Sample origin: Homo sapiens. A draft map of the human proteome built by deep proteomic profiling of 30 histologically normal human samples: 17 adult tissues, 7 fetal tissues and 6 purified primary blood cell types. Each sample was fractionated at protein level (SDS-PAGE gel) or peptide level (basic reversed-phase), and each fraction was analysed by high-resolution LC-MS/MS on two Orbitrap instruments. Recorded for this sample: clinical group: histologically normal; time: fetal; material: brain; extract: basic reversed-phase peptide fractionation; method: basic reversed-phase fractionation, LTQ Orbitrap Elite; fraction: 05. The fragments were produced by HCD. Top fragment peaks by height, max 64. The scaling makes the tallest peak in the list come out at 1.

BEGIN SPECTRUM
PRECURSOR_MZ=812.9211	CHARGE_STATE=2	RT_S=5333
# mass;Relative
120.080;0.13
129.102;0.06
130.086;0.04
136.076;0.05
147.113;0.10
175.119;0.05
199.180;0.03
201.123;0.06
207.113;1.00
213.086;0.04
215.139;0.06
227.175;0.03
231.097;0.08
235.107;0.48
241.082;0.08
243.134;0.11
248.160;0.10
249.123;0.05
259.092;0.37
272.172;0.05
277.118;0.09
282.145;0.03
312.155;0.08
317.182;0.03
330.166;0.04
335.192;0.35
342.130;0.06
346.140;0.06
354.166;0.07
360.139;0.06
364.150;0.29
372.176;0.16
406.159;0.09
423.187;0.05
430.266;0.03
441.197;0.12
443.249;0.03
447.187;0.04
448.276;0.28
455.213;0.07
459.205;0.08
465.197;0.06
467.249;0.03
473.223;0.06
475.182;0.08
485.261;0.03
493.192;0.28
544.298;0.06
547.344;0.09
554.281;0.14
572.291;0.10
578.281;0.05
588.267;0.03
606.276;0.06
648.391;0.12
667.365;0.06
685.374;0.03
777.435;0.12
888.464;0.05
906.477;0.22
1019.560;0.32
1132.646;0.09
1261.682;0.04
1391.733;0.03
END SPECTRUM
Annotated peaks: 147.113: y1 +K, 248.160: y2 +T, 335.192: y3 +S, 448.276: y4 +I, 547.344: y5 +V, 648.391: y6 +T, 777.435: y7 +E, 906.477: y8 +E, 1019.560: y9 +L, 1132.646: y10 +I, 1261.682: y11 +E, 235.107: b2 +SF, 364.150: b3 +E, 493.192: b4 +E, 606.276: b5 +I, 129.102: y1-H2O, 130.086: y1-NH3, 317.182: y3-H2O, 430.266: y4-H2O, 888.464: y8-H2O, 346.140: b3-H2O, 475.182: b4-H2O, 588.267: b5-H2O, 207.113: a2, 465.197: a4, 578.281: a5, 199.180: int(IL-CO), 201.123: int(TV), 213.086: int(ET-H2O), 215.139: int(EI-CO), 227.175: int(IL), 231.097: int(ET), 241.082: int(EE-H2O), 243.134: int(EI), 249.123: int(FE-CO), 259.092: int(EE), 277.118: int(FE), 312.155: int(ETV-H2O), 330.166: int(ETV), 342.130: int(EET-H2O), 354.166: int(EEI-H2O), 360.139: int(EET), 372.176: int(EEI), 406.159: int(FEE), 443.249: int(ETVI), 459.205: int(EETV), 473.223: int(LEET), 485.261: int(EEIL), 120.080: Imm-F
Leading candidate: SFEEILEETVISTK (99%)
Modifications: none; Theoretical neutral mass: 1623.8243 Da; Mass error: +2.0 ppm; Share of listed intensity explained: 88%; Backbone bonds with an ion: 12 of 13; Order taken from the database: S1-F2